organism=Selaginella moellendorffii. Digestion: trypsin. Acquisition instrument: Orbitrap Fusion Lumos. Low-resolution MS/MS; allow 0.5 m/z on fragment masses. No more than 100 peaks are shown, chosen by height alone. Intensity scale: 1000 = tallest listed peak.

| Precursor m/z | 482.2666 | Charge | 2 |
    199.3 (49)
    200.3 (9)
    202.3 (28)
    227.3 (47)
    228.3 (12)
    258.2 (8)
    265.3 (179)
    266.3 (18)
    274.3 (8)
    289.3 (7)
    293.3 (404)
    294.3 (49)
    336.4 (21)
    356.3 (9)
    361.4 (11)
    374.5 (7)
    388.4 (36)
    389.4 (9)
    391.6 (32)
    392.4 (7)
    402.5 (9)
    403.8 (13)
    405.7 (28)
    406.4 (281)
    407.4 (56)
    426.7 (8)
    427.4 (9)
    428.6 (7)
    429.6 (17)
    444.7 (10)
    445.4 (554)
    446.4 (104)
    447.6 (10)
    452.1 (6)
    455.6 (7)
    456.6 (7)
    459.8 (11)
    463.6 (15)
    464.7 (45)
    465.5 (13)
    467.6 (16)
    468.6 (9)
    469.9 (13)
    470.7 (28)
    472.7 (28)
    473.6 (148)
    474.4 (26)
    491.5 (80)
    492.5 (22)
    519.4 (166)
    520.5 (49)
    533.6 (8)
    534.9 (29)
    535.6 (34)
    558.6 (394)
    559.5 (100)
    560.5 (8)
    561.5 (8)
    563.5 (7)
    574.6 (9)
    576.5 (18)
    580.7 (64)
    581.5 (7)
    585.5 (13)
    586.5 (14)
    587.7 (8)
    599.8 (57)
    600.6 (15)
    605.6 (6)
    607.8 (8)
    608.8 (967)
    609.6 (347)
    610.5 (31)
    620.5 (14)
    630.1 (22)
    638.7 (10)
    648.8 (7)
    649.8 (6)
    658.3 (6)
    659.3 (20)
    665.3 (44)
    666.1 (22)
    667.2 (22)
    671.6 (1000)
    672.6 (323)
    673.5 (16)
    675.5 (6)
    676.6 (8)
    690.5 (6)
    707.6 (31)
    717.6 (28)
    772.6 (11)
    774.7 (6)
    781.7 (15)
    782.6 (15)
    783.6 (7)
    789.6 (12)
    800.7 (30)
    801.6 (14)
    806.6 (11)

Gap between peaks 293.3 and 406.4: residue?
Delta = 113.1; match: leucine or isoleucine (L/I) (residue mass 113.1).

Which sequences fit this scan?
YELIGNVR
Certainty: confident

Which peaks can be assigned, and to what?
265.3,a2+
293.3,b2+
336.4,y6++
406.4,b3+
407.4,b3+ isotope
445.4,y4+
446.4,y4+ isotope
473.6,precursor-H2O++
519.4,b4+
520.5,b4+ isotope
558.6,y5+
559.5,y5+ isotope
671.6,y6+
672.6,y6+ isotope
800.7,y7+
801.6,y7+ isotope